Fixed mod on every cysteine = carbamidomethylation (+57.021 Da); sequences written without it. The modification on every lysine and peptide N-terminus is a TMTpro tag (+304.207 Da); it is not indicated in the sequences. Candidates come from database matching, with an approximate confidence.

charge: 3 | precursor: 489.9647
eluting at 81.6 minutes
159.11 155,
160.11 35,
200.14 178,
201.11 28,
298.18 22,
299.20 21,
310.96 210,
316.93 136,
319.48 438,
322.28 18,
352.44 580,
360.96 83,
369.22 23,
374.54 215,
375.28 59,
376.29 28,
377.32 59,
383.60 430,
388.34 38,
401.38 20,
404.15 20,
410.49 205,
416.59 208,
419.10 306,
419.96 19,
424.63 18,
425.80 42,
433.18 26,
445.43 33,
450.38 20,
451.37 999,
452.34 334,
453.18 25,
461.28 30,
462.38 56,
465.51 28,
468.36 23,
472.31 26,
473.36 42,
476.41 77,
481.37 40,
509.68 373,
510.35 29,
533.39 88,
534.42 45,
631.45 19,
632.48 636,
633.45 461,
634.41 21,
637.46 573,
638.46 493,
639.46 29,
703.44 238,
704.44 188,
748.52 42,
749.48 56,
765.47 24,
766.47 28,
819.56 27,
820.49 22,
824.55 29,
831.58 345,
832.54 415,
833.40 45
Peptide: DLVAQWK, probability 99%
Modifications: only the fixed ones | Theoretical neutral mass: 1466.8742 Da | Precursor error: -1.3 ppm | Matched intensity: 60% | Species: Homo sapiens | Precursor neutral mass: 1466.872 Da | Residues the ladder does not order: D1-L2
What each peak is: 451.37 is y1, 637.46 is y2, 319.48 is y2++, 765.47 is y3, 419.10 is y4++, 468.36 is y5++, 533.39 is b2, 632.48 is b3, 316.93 is b3++, 703.44 is b4, 352.44 is b4++, 831.58 is b5, 416.59 is b5++, 509.68 is b6++, 748.52 is y3-NH3, 819.56 is y4-NH3, 410.49 is y4-NH3++, 159.11 is W immonium, 452.34 is y1 M+1

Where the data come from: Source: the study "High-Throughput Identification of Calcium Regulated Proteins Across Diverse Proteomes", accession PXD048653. Taxonomy: Homo sapiens. Sample conditions: strain: HEK293T; material: cell lysate, soluble fraction after heating; treatment: thermal gradient 42-62 °C (PISA); fraction: 2. Proteins were proteolysed with trypsin. Note that the data were acquired on Orbitrap Eclipse with CID fragmentation. MS2 resolution: low (0.5 m/z tolerance).